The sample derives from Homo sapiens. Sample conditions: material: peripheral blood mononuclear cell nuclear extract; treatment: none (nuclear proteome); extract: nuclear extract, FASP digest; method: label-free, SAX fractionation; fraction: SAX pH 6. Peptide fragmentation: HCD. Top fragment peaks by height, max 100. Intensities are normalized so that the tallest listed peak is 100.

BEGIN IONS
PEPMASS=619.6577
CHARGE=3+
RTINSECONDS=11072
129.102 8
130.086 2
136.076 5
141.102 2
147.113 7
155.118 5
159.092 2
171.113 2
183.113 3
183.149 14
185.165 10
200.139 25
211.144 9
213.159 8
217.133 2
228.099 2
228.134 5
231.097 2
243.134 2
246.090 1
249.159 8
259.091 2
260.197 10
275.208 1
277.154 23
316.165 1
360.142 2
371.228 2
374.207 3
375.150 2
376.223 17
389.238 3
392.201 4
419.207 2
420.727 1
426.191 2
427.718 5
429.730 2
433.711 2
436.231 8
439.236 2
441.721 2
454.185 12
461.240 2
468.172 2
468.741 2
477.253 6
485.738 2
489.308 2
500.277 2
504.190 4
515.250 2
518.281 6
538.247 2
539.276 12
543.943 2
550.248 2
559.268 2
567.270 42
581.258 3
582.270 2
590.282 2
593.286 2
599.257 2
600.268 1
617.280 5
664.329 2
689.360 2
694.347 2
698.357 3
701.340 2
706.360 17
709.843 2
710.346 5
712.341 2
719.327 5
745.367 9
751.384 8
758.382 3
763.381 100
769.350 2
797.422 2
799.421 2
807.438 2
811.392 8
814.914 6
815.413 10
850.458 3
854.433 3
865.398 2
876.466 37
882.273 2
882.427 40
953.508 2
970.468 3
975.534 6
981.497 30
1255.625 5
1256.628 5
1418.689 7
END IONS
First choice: MNAHLPFAVIGSTEELK
Certainty: confident, 99%
Other candidates: nothing close
Precursor mass error: +0.6 ppm
Bonds covered: 13 of 16
Organism: Homo sapiens
Peak annotations: 129.102 = y1-H2O; 130.086 = y1-NH3; 147.113 = y1; 171.113 = int. AV; 183.149 = int. LP-CO; 185.165 = int. VI-CO; 211.144 = int. LP; 213.159 = int. VI; 231.097 = int. TE; 243.134 = int. EL; 246.090 = b2; 259.091 = int. EE; 260.197 = y2; 316.165 = int. PFA; 360.142 = int. TEE; 371.228 = y3-H2O; 375.150 = int. GSTE; 389.238 = y3; 426.191 = a4; 429.730 = y8-H2O²⁺; 436.231 = int. NAHL; 441.721 = b8²⁺; 454.185 = b4; 518.281 = y4; 539.276 = b10-NH3²⁺; 550.248 = b5-NH3; 567.270 = b5; 664.329 = b6; 706.360 = y6; 745.367 = y7-H2O; 763.381 = y7; 811.392 = b7; 854.433 = a8; 865.398 = b8-NH3; 876.466 = y8; 882.427 = b8; 975.534 = y9; 981.497 = b9